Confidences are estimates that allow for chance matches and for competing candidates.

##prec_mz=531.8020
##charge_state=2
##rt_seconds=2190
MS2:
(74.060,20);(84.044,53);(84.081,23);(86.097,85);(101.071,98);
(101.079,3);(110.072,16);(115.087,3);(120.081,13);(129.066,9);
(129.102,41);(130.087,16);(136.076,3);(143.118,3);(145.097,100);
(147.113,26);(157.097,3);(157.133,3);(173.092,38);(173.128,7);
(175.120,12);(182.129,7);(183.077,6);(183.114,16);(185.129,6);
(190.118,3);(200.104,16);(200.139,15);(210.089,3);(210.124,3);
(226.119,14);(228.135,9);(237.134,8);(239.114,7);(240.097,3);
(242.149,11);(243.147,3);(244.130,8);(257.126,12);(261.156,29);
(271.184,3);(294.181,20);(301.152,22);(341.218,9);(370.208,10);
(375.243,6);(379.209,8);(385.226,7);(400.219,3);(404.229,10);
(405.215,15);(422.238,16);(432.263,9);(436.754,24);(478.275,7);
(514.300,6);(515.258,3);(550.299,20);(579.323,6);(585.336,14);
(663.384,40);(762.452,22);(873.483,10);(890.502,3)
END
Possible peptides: {"TAQVIQQFK": 0.99}
Modifications: none
Elemental formula: C48H79N13O14
Precursor mass error: +2.4 ppm
Backbone bonds with an ion: 7 of 8
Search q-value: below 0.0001
From protein: Clathrin heavy chain (BN1205_084360, B9PTE8)
Species: Toxoplasma gondii
Neutral mass: 1061.589 Da
Marked peaks: 147.113: y1, 294.181: y2, 422.238: y3, 550.299: y4, 663.384: y5, 762.452: y6, 173.092: b2, 301.152: b3, 400.219: b4, 129.102: y1-H2O, 130.087: y1-NH3, 404.229: y3-H2O, 405.215: y3-NH3, 873.483: y7-NH3, 74.060: a1, 145.097: a2, 200.104: internal-AQ, 200.139: internal-QV-CO, 228.135: internal-QV, 242.149: internal-IQ, 257.126: internal-QQ, 341.218: internal-QVI, 370.208: internal-IQQ, 84.044: Imm-Q-NH3, 84.081: Imm-K-NH3, 86.097: Imm-L/I, 101.071: Imm-Q, 120.081: Imm-F

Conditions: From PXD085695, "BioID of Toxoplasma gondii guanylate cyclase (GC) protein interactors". The material is from Toxoplasma gondii RH. Conditions of this sample: strain: RH; material: tachyzoites (purified from human foreskin fibroblasts); treatment: biotin 160 µM; time: 18 h; medium: D10 medium on human foreskin fibroblasts; extract: streptavidin pull-down of biotinylated proteins, on-bead trypsin digest. Cleavage enzyme: trypsin. The data come from Q Exactive.